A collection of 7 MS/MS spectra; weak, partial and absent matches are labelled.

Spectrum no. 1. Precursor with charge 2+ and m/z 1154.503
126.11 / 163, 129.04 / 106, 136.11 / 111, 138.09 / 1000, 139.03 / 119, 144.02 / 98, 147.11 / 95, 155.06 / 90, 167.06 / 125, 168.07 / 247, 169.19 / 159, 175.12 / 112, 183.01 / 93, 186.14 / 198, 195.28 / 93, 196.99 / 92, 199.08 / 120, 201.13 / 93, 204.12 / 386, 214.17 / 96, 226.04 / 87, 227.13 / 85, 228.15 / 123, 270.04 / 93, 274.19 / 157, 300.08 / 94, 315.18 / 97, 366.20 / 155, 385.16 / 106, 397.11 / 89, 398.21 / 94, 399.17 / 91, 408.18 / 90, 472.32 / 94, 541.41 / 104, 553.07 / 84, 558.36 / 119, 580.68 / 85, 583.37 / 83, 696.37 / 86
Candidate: unknown

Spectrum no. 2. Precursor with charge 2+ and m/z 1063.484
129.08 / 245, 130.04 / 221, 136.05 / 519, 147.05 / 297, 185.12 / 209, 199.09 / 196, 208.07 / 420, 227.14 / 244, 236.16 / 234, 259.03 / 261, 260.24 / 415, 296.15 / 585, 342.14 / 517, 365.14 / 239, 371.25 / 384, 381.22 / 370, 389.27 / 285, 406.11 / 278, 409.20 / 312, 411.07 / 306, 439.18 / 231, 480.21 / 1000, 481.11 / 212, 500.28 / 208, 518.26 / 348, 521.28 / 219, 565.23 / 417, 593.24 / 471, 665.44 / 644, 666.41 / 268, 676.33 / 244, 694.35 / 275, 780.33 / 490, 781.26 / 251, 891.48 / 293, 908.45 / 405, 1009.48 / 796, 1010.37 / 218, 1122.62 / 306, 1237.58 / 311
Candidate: [-18.0106]-ELALSS[+79.9663]PEDLTQDFEELK
Estimated confidence: medium
Other possibilities: [-18.0106]-ELALS[+79.9663]SPEDLTQDFEELK (very low)
The doubt is over which residue is modified.
Interpreted peaks for the first candidate:
| m/z | ion |
|---|---|
| 147.05 | y(1) |
| 260.24 | y(2) |
| 389.27 | y(3) |
| 518.26 | y(4) |
| 665.44 | y(5) |
| 780.33 | y(6) |
| 908.45 | y(7) |
| 1009.48 | y(8) |
| 1122.62 | y(9) |
| 1237.58 | y(10) |
| 296.15 | b(3) |
| 409.20 | b(4) |
| 129.08 | y(1)-H2O |
| 371.25 | y(3)-H2O |
| 500.28 | y(4)-H2O |
| 891.48 | y(7)-NH3 |
| 565.23 | b(6)-H3PO4 |
| 381.22 | a(4) |
| 666.41 | y(5) isotope |
| 781.26 | y(6) isotope |
| 1010.37 | y(8) isotope |

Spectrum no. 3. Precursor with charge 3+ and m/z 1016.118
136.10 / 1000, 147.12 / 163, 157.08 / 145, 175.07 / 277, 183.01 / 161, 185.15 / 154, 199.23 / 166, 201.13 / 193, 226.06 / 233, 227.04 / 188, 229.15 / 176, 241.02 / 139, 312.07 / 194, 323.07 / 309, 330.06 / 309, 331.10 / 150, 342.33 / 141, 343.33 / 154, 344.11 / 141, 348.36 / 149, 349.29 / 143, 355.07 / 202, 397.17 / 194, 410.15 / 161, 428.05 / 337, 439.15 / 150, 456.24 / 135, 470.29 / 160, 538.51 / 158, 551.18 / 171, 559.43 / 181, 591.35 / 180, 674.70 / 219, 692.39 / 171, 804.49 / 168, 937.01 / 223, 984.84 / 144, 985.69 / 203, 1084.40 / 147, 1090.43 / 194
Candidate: no peptide assigned

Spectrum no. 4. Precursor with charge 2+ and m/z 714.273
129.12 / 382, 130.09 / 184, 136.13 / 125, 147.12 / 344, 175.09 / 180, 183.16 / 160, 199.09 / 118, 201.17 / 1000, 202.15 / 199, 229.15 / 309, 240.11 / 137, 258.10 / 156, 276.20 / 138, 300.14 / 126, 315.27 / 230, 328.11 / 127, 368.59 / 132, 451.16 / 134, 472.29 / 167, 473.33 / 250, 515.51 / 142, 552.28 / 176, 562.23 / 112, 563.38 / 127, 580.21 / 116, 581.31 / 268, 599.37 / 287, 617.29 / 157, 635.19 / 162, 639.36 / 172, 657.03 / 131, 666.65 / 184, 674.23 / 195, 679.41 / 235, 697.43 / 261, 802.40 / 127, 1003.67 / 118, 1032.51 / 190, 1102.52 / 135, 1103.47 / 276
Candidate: unassigned

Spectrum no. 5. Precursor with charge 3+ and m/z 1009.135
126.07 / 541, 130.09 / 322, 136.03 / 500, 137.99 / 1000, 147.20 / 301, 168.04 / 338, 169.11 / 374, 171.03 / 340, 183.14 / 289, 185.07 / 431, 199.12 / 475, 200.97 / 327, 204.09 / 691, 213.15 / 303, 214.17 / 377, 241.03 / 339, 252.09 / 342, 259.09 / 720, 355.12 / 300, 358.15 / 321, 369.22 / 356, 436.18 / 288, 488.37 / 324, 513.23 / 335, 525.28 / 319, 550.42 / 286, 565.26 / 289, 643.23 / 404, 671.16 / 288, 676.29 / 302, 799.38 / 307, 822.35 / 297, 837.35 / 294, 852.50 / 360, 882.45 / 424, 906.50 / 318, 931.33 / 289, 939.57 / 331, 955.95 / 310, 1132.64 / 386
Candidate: no confident match

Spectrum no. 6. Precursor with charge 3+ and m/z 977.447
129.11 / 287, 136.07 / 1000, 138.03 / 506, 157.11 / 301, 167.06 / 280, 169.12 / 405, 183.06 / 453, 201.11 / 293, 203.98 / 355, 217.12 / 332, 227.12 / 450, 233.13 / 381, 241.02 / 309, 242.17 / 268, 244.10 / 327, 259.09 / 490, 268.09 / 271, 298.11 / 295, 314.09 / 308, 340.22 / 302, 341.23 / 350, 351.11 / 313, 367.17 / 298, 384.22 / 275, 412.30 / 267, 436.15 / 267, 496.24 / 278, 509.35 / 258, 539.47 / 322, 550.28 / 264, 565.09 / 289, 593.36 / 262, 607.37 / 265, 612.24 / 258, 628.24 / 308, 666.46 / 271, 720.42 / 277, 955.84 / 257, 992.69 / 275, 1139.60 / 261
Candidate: no reliable match

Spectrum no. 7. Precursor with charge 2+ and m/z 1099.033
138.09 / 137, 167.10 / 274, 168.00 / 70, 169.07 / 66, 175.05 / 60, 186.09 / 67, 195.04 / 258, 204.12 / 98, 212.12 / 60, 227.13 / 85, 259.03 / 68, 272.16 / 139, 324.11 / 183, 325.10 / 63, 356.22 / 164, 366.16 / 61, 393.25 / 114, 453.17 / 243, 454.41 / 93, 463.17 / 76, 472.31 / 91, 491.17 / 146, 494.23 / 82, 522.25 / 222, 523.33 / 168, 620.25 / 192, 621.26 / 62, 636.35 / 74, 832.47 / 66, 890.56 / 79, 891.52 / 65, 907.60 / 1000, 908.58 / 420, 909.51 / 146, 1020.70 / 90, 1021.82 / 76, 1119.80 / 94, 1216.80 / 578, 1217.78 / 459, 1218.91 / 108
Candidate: none found

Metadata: The sample was prepared from Mus musculus. MS instrument: Orbitrap Fusion Lumos. MS2 resolution: low (0.5 m/z tolerance).